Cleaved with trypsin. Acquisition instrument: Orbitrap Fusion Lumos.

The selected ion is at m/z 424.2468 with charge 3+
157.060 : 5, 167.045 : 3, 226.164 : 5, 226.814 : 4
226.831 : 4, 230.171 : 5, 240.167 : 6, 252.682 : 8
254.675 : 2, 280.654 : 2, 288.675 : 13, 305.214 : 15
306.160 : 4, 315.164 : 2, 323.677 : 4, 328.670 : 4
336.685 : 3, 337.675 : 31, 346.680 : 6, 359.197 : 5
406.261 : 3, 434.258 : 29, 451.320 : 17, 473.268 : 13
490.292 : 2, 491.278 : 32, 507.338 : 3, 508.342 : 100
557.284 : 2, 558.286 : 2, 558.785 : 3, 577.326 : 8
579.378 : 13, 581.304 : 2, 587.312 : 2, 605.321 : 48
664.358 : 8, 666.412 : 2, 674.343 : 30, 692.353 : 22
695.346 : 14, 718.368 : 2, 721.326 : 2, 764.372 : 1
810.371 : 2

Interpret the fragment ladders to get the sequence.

Given a precursor m/z of 424.2468 and a charge of 3+, the neutral mass equals 1269.719 Da.

y-ion ladder, read starting at the C-terminus, from H2O plus a proton (19.018):
y1 451.320: +432.302 = K(+304.21)
y2 508.342: +57.022 = G
y3 579.378: +71.036 = A
y4 666.412: +87.034 = S
Gap from the last y ion to MH+: 604.31 = possibly H + Y, or N + W, after taking off the terminal +304.21

b ladder, read from the N-terminal end, beginning with a proton (1.007):
b1 434.258: +433.251 = E with the terminal +304.21
b2 491.278: +57.020 = G
b3 605.321: +114.043 = N
b4 692.353: +87.032 = S
Remaining mass between the last b ion and MH+ - H2O: 560.36 = possibly K(+304.21) + Q

Assigned peptide [+304.2071]-EGNSAGK[+304.2071], theoretical mass 1269.717 Da.

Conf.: 99%
What each peak is: 226.164 -> y(1)++ | 254.675 -> y(2)++ | 305.214 -> whole tag | 406.261 -> a(1) | 434.258 -> b(1) | 451.320 -> y(1) | 473.268 -> b(2)-H2O | 491.278 -> b(2) | 508.342 -> y(2) | 577.326 -> a(3) | 579.378 -> y(3) | 587.312 -> b(3)-H2O | 605.321 -> b(3) | 664.358 -> a(4) | 666.412 -> y(4) | 674.343 -> b(4)-H2O | 692.353 -> b(4)